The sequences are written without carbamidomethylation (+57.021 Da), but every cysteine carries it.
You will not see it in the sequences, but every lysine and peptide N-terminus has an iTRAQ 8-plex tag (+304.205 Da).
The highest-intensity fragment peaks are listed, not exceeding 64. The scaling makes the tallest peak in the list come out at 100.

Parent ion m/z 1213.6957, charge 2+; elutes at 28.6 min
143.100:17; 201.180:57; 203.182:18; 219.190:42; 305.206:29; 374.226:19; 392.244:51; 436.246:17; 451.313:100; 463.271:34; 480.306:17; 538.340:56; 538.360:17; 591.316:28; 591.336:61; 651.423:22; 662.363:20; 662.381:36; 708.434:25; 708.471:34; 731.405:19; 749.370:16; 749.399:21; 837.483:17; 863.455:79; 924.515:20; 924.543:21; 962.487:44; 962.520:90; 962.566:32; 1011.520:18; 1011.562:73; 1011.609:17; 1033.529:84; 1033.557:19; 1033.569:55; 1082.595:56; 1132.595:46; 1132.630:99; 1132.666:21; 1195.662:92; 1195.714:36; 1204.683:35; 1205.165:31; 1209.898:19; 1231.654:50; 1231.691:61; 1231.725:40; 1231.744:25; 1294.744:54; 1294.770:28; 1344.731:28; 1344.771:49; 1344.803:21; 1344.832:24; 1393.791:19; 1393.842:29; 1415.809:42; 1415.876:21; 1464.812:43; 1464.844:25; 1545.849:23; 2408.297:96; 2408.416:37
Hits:
1. SAQASNVAVVLASSEGLSK (confidence 99%)
Modified residues: only the fixed ones | Calculated mass: 2425.3638 Da | Precursor error: +5.4 ppm | Bond coverage: 16 of 18 | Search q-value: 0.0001
Matched peaks: b1 392.244, y1 451.313, y2 538.360, b3 591.336, y3 651.423, b4 662.381, b5-H2O 731.405, b5 749.399, y5 837.483, b6 863.455, y6 924.543, b7 962.520, y7 1011.562, b8 1033.557, y8 1082.595, b9 1132.630, y9 1195.662, p-H2O(2+) 1204.683, p-NH3(2+) 1205.165, b10 1231.691, y10 1294.744, b11 1344.771, y11 1393.842, b12 1415.809, y12 1464.844

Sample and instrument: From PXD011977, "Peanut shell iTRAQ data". Source species: Arachis hypogaea. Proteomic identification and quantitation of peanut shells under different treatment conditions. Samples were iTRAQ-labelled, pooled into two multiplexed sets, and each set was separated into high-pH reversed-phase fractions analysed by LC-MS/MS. Sample details: run type: fraction series; material: shell; extract: high-pH reversed-phase peptide fraction; itraq channels: mixed treatment conditions. Proteins were proteolysed with trypsin. Instrument: TripleTOF 5600.